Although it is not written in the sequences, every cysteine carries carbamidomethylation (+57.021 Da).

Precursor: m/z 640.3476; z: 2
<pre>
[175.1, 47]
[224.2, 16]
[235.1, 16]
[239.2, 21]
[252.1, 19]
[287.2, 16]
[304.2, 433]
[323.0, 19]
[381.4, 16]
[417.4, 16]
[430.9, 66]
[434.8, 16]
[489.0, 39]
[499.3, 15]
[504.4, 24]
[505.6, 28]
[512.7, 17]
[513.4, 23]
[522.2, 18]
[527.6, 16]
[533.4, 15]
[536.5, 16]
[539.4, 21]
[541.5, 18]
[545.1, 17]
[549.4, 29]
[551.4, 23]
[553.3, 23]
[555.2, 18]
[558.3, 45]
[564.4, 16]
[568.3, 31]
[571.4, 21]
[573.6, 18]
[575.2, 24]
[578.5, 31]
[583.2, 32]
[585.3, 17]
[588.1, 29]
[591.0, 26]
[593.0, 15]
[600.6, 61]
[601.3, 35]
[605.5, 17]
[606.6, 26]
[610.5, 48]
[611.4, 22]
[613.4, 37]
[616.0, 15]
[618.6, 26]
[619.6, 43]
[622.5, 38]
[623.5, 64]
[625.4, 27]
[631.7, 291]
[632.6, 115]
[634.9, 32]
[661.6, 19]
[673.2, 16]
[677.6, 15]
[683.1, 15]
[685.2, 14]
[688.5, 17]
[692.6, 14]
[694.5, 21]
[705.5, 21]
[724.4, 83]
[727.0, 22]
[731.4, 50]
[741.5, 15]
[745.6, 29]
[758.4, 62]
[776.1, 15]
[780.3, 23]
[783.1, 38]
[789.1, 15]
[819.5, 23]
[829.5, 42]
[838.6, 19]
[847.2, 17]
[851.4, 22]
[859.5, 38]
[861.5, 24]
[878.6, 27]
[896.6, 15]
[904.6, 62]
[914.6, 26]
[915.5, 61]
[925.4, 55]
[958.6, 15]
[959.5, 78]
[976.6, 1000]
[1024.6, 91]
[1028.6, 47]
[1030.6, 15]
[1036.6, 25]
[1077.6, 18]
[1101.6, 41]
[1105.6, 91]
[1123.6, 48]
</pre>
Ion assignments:
b(10): 976.6
y(2): 304.2
b(11): 1105.6
y(10): 1024.6
b(10)-NH3: 959.5
y(9): 925.4
y(7): 731.4
y(1): 175.1
y(5)-NH3: 558.3
b(5): 549.4
b(9): 861.5
y(5): 575.2
y(8)-NH3: 851.4
b(7): 705.5
b(2)-NH3: 239.2
ID: VRVGHGVGVDER
Assignment confidence: 0.99
Other contenders: nothing close
PTMs: none | Intensity explained: 43% | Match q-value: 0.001

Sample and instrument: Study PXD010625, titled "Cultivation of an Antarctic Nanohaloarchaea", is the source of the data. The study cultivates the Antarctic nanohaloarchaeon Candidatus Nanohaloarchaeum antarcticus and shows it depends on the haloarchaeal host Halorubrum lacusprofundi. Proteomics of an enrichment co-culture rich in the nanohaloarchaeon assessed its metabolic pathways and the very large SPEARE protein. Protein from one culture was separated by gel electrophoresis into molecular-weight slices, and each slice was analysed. The sample was digested using trypsin. The instrument in this experiment was Orbitrap Fusion Lumos. Expect fragment mass errors of up to 0.5 m/z.